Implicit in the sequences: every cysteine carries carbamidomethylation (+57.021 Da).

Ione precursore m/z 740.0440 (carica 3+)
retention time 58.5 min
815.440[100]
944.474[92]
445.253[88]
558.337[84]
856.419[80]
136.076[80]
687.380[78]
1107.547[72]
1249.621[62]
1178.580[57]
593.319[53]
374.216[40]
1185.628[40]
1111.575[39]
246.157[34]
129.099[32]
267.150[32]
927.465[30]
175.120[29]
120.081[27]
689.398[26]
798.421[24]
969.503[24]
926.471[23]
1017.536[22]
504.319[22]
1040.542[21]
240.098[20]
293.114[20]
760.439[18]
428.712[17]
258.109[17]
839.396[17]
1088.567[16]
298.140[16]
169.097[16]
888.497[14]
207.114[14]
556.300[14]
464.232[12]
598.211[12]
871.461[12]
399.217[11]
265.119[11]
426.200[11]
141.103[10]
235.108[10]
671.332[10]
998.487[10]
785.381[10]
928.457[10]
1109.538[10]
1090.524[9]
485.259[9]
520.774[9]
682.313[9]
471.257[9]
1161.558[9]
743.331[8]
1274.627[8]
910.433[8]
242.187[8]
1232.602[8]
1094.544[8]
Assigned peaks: {"136.08": "Y immonium", "175.12": "y1", "207.11": "AY-CO internal", "235.11": "AY internal", "240.10": "EQ-H2O internal", "242.19": "b2", "246.16": "y2", "258.11": "EQ internal", "265.12": "YE-CO internal", "293.11": "YE internal", "374.22": "y3", "399.22": "y7-H2O++", "428.71": "b8++", "445.25": "y4", "464.23": "y8-NH3++", "485.26": "b9++", "520.77": "b10++", "558.34": "y5", "671.33": "b6", "687.38": "y6", "785.38": "b7", "815.44": "y7", "839.40": "b8-NH3", "856.42": "b8", "926.47": "y8-H2O", "944.47": "y8", "969.50": "b9", "1040.54": "b10", "1090.52": "y9-NH3", "1094.54": "b11-NH3", "1107.55": "y9", "1111.58": "b11", "1161.56": "y10-NH3", "1178.58": "y10", "1232.60": "y11-NH3", "1249.62": "y11"}
Sequences that fit:
* LKQDADNAIAAYEQELAQAR | 0.99
Modified residues: none
Molecular formula: C94H152N28O34
Calculated mass: 2217.1026 Da
Matched intensity: 70%
Source protein: ATP synthase subunit b (atpF, Q57EX8)
Residues: 101-120
Stretches of unproven order: L1-K2, Q3-D6

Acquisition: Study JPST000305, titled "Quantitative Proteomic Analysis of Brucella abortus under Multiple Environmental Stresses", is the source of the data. Sampled organism(s): Brucella abortus. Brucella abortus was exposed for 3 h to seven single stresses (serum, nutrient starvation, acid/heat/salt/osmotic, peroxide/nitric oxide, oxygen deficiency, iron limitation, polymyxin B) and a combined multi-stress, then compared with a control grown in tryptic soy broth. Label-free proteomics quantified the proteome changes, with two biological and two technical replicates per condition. The sample: strain: 104-M; material: cells. The digesting enzyme was trypsin. The measurements were made on Q Exactive.